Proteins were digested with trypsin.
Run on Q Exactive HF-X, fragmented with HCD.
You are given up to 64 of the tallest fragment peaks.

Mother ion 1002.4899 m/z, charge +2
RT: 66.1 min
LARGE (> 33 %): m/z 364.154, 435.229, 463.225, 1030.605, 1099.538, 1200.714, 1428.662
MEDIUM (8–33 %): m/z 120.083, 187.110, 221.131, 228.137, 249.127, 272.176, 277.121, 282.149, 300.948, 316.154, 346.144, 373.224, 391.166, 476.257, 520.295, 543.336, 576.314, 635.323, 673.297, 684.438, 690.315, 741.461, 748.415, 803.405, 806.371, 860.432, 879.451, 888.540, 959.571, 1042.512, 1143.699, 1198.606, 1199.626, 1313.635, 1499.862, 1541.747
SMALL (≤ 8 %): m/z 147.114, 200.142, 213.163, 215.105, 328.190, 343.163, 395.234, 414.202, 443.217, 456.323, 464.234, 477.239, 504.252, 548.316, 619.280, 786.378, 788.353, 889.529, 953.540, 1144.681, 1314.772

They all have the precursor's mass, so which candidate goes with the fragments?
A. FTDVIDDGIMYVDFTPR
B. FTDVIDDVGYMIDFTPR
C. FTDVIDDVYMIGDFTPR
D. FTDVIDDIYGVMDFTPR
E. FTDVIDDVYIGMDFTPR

B - FTDVIDDVGYMIDFTPR.

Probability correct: 0.99
Assignments:
272.176: y2
373.224: y3
520.295: y4
635.323: y5
748.415: y6
879.451: y7
1042.512: y8
1099.538: y9
1198.606: y10
1313.635: y11
1428.662: y12
1541.747: y13
249.127: b2
364.154: b3
463.225: b4
576.314: b5
806.371: b7
346.144: b3-18
788.353: b7-18
221.131: a2
435.229: a4
548.316: a5
187.110: int. DV-28
213.163: int. VI
215.105: int. DV
316.154: int. TDV
328.190: int. DVI
443.217: int. DVID
477.239: int. IDFT
120.083: imm F